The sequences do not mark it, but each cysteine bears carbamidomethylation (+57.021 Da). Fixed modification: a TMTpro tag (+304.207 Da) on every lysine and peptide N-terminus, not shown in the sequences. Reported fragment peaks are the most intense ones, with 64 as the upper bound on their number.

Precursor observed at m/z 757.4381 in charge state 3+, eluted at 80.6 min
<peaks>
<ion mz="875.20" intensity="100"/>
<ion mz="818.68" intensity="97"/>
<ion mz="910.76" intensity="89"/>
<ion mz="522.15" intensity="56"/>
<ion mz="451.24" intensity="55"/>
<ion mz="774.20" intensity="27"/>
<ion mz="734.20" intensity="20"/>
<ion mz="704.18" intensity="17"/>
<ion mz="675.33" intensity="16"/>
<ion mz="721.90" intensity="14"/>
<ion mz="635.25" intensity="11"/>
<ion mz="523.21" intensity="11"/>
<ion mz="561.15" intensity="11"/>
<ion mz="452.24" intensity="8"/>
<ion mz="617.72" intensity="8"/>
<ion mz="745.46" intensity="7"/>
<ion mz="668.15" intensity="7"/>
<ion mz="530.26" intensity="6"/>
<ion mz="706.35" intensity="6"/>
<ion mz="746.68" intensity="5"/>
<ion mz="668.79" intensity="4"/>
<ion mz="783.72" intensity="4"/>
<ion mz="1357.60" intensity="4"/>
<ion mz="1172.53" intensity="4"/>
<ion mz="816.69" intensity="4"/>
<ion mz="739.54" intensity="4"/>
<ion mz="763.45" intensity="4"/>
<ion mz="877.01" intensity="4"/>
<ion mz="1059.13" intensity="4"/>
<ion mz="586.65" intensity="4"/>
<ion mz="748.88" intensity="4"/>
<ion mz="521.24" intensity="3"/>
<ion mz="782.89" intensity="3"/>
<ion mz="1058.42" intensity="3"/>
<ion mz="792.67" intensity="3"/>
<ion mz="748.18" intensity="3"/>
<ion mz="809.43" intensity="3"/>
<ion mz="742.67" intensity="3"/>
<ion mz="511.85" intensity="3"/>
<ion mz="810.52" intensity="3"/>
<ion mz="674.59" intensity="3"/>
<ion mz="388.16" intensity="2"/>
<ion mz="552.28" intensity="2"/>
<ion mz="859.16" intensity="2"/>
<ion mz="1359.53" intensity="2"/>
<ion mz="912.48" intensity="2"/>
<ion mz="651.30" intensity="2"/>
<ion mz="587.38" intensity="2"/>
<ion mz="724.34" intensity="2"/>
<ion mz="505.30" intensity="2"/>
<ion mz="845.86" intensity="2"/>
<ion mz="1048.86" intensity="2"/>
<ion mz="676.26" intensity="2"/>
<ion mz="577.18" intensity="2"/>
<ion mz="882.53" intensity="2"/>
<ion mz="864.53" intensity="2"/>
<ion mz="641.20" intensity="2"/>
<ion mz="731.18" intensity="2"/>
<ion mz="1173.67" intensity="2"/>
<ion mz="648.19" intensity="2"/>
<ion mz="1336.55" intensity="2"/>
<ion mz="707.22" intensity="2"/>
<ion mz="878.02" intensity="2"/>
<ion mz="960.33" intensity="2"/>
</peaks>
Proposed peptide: GQN(+0.98)VQQVIYATGALAK (confidence 0.65); GQ(+0.98)NVQQVIYATGALAK (confidence 0.15); GQNVQ(+0.98)QVIYATGALAK (confidence 0.05); GQNVQQ(+0.98)VIYATGALAK (confidence 0.05)
Same sequence; the site is what is uncertain.
Protein match: Myosin-7 (MYH7, P12883); Location: 414-429; Protein's organism: Homo sapiens; Neutral mass: 2269.292 Da
Fragment ions (top candidate): b14 2+ at 875.20 | b13 2+ at 818.68 | b15 2+ at 910.76 | y2 at 522.15 | y1 at 451.24 | b12-H2O 2+ or b12-NH3 2+ at 774.20 | b4 at 704.18 | y3 at 635.25 | y2 isotope at 523.21 | y1 isotope at 452.24 | b9 2+ at 668.15 | y4 at 706.35 | b8 at 1172.53 | y5 at 763.45 | b12 2+ at 782.89 | b13-H2O 2+ at 809.43 | b8 isotope at 1173.67 | y4 isotope at 707.22 | b6 at 960.33

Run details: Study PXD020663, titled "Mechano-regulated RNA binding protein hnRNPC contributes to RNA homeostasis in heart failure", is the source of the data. Organism: Homo sapiens. Cleavage enzyme: trypsin. Spectra from Orbitrap Fusion Lumos, fragmentation method CID. Fragments were measured at unit resolution, so match them within 0.5 m/z.